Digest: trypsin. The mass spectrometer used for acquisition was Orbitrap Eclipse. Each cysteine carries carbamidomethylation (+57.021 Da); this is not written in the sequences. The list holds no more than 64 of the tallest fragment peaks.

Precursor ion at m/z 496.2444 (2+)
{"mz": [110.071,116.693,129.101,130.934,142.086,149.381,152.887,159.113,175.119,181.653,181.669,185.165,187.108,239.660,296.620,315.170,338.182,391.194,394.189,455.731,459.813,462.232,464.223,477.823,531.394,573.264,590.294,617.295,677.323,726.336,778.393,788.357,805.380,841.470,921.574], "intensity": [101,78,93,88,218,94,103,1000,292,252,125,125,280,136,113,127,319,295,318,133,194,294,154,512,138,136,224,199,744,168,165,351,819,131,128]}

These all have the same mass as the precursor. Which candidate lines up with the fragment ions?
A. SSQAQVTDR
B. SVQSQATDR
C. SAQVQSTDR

It is B, SVQSQATDR. Number of matched b and y ions: 2 for A, 8 for B and 2 for C.

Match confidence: 0.99
Matched peaks:
- a2, 159.113
- y1, 175.119
- b2, 187.108
- b3, 315.170
- y3, 391.194
- y7-H2O++, 394.189
- y4, 462.232
- y5-NH3, 573.264
- y5, 590.294
- y6, 677.323
- y7-NH3, 788.357
- y7, 805.380